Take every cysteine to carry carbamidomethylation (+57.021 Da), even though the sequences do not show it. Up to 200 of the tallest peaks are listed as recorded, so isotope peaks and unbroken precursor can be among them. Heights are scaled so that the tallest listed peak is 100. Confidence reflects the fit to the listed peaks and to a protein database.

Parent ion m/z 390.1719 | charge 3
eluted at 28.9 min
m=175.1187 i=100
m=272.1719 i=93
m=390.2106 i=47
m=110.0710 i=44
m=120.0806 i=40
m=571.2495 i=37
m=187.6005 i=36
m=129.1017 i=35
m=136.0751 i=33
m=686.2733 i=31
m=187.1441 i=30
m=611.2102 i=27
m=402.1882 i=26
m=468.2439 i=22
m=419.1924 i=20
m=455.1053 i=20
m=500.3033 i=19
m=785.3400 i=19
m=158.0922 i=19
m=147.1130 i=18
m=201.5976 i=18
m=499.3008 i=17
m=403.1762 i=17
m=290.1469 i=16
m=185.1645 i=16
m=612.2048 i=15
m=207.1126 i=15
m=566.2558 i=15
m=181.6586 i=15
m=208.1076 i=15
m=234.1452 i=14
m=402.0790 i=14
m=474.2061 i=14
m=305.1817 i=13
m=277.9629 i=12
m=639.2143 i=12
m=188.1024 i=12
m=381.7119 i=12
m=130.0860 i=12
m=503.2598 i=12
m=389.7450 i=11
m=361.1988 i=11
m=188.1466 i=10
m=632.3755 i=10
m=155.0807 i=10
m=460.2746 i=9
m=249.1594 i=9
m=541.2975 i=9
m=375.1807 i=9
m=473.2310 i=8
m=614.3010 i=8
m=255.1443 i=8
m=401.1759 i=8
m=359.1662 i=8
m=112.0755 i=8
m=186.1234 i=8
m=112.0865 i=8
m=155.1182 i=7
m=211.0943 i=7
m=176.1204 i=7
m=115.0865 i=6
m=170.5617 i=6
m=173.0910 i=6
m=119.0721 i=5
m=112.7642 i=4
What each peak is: 110.0710 -> immonium H; 112.0865 -> immonium R-NH3; 120.0806 -> immonium F; 158.0922 -> y1-NH3; 175.1187 -> y1; 176.1204 -> y1 isotope; 290.1469 -> y2; 375.1807 -> a4; 401.1759 -> y3-H2O; 403.1762 -> b4; 419.1924 -> y3; 474.2061 -> b5; 566.2558 -> y4
ID: (pyro)-QPGHAEFEDR
Match probability: 99%
Elemental formula: C50H69N15O18 | Share of listed intensity explained: 26% | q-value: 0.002 | Protein match: Succinate--CoA ligase [ADP-forming] subunit beta (sucC, P9WGC5) | Residues: 218-227 | Organism: Mycobacterium tuberculosis | Stretches of unproven order: Q1-H4

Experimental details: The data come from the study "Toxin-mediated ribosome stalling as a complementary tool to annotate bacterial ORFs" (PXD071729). Organism: Mycobacterium tuberculosis H37Rv. The protease here was trypsin. Data were collected on Orbitrap Eclipse.